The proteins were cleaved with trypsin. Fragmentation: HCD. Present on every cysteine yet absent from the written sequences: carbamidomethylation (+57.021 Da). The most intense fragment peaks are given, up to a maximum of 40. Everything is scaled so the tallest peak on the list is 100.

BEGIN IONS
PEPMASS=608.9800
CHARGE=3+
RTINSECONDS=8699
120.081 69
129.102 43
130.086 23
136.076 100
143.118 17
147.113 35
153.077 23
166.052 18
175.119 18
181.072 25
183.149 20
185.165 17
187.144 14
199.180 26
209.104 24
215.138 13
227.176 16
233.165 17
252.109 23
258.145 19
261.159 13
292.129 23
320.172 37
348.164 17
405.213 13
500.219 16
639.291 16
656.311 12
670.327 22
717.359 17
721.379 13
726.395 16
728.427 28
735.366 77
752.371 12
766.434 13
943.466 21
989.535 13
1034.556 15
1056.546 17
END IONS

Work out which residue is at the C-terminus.
K, that is, lysine.

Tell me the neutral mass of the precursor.
In daltons, 1823.918, from (m/z − 1.00728) × 3.

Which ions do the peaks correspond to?
ion	m/z
y1	147.113
y6	735.366
y8	943.466
y9	1056.546
b1	181.072
b2	252.109
b5	656.311
y1-H2O	129.102
y1-NH3	130.086
y2-H2O	258.145
y6-H2O	717.359
b5-NH3	639.291
b6-NH3	752.371
a1	153.077
internal-LL-CO	199.180
internal-AH	209.104
internal-LL	227.176
internal-YQ	292.129
internal-LYQ	405.213
imm F	120.081
imm Y	136.076

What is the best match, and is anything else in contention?
(+43.01)-HALYQLLAHPNFTEK
Reliability: 99%

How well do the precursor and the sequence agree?
Compared with the calculated m/z (608.9846), the error amounts to -7.5 ppm.

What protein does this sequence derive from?
Transformation/transcription domain-associated protein (TRRAP, Q9Y4A5), residues 982 to 996.